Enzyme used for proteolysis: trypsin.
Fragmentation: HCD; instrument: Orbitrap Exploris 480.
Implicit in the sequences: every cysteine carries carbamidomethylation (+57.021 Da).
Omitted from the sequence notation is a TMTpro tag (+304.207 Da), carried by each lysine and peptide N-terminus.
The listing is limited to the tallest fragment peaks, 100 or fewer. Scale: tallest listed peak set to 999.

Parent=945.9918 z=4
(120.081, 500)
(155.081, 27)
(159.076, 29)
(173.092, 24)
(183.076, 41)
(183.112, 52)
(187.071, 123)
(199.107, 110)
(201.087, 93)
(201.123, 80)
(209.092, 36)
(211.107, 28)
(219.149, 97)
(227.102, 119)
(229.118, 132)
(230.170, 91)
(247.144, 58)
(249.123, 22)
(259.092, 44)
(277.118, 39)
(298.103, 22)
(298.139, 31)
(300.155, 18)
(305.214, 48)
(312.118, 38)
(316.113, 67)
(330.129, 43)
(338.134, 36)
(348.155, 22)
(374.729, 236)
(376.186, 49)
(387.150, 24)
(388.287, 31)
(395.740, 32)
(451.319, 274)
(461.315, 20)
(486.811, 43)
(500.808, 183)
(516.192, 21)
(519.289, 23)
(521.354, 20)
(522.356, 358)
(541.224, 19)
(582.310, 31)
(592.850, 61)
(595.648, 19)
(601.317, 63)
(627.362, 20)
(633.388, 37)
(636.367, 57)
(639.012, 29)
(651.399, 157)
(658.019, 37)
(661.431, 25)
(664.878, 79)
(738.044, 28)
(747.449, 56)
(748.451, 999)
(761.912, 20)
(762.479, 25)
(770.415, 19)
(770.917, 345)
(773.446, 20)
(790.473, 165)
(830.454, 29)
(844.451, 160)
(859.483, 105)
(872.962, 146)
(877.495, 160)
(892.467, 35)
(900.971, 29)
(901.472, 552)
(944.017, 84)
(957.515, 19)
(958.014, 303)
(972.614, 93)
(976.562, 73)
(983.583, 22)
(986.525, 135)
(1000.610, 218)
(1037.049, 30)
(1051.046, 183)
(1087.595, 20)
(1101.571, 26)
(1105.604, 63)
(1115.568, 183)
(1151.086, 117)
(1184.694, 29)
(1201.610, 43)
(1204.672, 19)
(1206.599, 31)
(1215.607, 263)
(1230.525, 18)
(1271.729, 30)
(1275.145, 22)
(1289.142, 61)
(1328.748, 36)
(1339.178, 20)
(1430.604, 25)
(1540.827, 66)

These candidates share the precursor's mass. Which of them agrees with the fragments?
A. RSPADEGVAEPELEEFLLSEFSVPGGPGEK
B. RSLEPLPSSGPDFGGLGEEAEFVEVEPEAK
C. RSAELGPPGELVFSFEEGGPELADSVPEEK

RSLEPLPSSGPDFGGLGEEAEFVEVEPEAK, listed as B.

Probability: 99%
Assigned peaks: 748.451 (y4); 901.472 (b15(2+)); 120.081 (immonium F); 522.356 (y2); 770.917 (b12(2+)); 958.014 (b16(2+)); 451.319 (y1); 1215.607 (b21(2+)); 374.729 (y4(2+)); 1000.610 (b6); 500.808 (b6(2+)); 1115.568 (b19(2+)); 1051.046 (b18(2+)); 790.473 (b4); 877.495 (y5); 844.451 (b13(2+)); 651.399 (y3); 872.962 (b14(2+)); 986.525 (b17(2+)); 229.118 (internal VE); 187.071 (internal GE); 227.102 (internal EP); 1151.086 (b20(2+)); 199.107 (internal EP-28); 859.483 (y5-18); 219.149 (internal FV-28); 201.087 (internal EA); 972.614 (a6); 201.123 (internal SL); 664.878 (b10(2+)); 976.562 (y6); 316.113 (internal GEE); 1540.827 (b12); 1105.604 (y7); 592.850 (b8(2+)); 1289.142 (b22(2+)); 247.144 (internal FV); 636.367 (b9(2+)); 183.112 (internal SL-18); 376.186 (internal EFV); 305.214 (intact tag); 259.092 (internal EE); 330.129 (internal EEA); 183.076 (internal EA-18); 277.118 (internal EF); 312.118 (internal EEA-18); 633.388 (y3-18); 1328.748 (b10); 209.092 (internal EP-18); 892.467 (b15-18(2+)); 395.740 (b4(2+)); 1206.599 (b21-18(2+)); 298.139 (internal PEA); 1271.729 (b9); 159.076 (internal GE-28); 1184.694 (b8); 211.107 (internal VE-18); 155.081 (internal GP); 762.479 (a4); 661.431 (b3); 387.150 (internal GEEA); 173.092 (internal EA-28); 983.583 (b6-17); 249.123 (internal EF-28); 298.103 (internal GEE-18); 348.155 (internal AEF); 773.446 (b4-17); 1087.595 (y7-18); 761.912 (b12-18(2+)); 461.315 (b1); 627.362 (b9-18(2+)); 541.224 (internal PSSGPD); 1204.672 (y8); 300.155 (internal LGE)